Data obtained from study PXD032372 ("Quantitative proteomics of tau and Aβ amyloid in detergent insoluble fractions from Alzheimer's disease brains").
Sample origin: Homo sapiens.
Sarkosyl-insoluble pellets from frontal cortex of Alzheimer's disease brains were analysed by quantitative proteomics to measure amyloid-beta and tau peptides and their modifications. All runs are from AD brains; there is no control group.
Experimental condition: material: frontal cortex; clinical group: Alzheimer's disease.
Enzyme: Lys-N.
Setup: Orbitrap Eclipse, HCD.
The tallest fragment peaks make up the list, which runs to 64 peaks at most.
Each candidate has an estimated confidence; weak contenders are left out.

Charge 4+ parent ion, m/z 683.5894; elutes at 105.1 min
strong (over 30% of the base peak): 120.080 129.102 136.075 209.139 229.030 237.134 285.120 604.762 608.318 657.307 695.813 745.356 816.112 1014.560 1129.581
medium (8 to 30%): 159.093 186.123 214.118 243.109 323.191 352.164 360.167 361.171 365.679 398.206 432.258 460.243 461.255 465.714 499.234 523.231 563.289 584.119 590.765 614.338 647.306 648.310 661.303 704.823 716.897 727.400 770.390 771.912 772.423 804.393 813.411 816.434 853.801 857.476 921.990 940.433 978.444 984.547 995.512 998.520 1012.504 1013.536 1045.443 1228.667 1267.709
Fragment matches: 285.120 -> y2 +HE, 398.206 -> y3 +L, 657.307 -> y5 +C(+57.02)V, 770.390 -> y6 +L, 1012.504 -> y8 +NQ, 563.289 -> y9 2+ +L, 186.123 -> b1 +(+57.02)-K, 237.134 -> b3 2+ +RM, 365.679 -> b5 2+ +PC(+57.02), 465.714 -> b7 2+ +AE, 1045.443 -> b8 +D, 523.231 -> b8 2+, 604.762 -> b9 2+ +Y, 661.303 -> b10 2+ +L, 704.823 -> b11 2+ +S, 695.813 -> b11-H2O 2+, 745.356 -> b12-H2O 2+, 136.075 -> Imm-Y
Call: (+57.02)-KRMPC(+57.02)AEDYLSVVLNQLC(+57.02)VLHE - 40% / K(+57.02)RMPC(+57.02)AEDYLSVVLNQLC(+57.02)VLHE - 15% / KRM(+57.02)PC(+57.02)AEDYLSVVLNQLC(+57.02)VLHE - 15% / KRMPC(+57.02)AE(+57.02)DYLSVVLNQLC(+57.02)VLHE - 5%
These differ only in where the modification sits.
Precursor neutral mass: 2730.328 Da